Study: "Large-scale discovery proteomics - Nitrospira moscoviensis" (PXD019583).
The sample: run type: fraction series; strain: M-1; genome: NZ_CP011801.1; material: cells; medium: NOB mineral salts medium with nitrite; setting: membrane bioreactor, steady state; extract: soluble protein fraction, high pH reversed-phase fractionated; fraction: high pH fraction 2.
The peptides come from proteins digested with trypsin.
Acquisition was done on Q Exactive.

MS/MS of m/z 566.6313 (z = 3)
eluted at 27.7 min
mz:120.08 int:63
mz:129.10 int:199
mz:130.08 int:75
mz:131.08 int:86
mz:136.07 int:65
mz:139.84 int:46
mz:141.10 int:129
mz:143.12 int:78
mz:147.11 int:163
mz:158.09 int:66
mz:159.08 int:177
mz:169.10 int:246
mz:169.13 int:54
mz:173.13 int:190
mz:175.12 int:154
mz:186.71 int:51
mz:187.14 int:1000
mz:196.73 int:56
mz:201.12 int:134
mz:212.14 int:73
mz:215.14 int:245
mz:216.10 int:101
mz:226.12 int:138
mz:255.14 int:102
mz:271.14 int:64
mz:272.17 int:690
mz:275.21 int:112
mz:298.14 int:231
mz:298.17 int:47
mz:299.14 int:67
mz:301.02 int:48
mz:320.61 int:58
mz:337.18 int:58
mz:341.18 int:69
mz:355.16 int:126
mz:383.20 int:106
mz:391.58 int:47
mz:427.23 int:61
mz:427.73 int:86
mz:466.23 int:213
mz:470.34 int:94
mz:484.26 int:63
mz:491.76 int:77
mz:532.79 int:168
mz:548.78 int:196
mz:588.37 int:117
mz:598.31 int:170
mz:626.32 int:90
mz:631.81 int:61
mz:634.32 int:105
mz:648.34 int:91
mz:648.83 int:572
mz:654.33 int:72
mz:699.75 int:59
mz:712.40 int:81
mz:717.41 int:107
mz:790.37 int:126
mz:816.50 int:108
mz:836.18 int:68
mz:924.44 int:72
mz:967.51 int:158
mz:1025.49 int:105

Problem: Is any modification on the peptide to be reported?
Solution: No modification to report.

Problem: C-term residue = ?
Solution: Lysine (K).

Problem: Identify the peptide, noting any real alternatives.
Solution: PAPAEPAPPSAPQPDKK
Confidence: almost certain
Alternatives: none found

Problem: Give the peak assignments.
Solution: b2 (169.10), internal PAE (298.14), b5 (466.23), y1-18 (129.10), y5-17 (598.31), y10^2 (532.79), y1 (147.11), y9 (967.51), a2 (141.10), y2 (275.21), b7 (634.32), y6 (712.40), y1-17 (130.08), internal PDK (341.18), y9^2 (484.26), b4 (337.18)